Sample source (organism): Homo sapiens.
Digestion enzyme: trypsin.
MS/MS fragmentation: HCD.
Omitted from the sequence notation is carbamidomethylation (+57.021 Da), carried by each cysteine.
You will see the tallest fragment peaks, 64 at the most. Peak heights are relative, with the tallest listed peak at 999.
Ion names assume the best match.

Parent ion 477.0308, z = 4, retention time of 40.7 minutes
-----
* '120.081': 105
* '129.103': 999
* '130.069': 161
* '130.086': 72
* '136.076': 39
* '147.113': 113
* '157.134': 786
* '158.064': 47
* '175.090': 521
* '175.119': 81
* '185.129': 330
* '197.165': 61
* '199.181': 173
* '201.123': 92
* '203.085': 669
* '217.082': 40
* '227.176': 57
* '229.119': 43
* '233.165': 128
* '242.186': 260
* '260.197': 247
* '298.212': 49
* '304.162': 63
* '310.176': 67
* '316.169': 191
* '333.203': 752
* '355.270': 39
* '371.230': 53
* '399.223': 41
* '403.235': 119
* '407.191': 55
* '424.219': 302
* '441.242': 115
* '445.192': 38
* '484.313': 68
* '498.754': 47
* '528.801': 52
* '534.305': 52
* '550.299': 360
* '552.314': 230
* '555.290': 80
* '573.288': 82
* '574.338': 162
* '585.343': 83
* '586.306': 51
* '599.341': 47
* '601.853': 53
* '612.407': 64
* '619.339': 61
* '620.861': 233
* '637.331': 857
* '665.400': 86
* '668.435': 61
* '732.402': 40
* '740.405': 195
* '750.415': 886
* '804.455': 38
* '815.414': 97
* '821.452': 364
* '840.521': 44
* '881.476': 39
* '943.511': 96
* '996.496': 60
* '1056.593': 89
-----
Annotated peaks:
147.11 → y_1 +K
310.18 → y_2 +Y
424.22 → y_3 +N
552.31 → y_4 +K
665.40 → y_5 +L
333.20 → y_5²⁺
881.48 → y_7 +TD
441.24 → y_7²⁺
996.50 → y_8 +D
498.75 → y_8²⁺
619.34 → y_10²⁺ +KL
740.41 → y_12²⁺ +LE
804.46 → y_13²⁺ +K
574.34 → y_14³⁺ +L
185.13 → b_2 +AL
298.21 → b_3 +L
668.44 → b_6 +KLE
620.86 → b_11²⁺
129.10 → y_1-H2O
130.09 → y_1-NH3
407.19 → y_3-NH3
534.31 → y_4-H2O
157.13 → a_2
355.27 → internal-LLK
371.23 → internal-KLE
445.19 → internal-LDTD
484.31 → internal-LKLE
136.08 → immonium Y
Best match: ALLKLEKLDTDLKNYK
ID confidence: firm
Not ruled out: nothing close
Modifications: none; Monoisotopic mass: 1904.0983 Da; Backbone bonds with an ion: 11 of 15; Source protein: COP9 signalosome complex subunit 1 (GPS1, Q13098); Precursor neutral mass: 1904.094 Da; Stretches of unproven order: A1-L2, L5-E6, K7-L8, T10-D11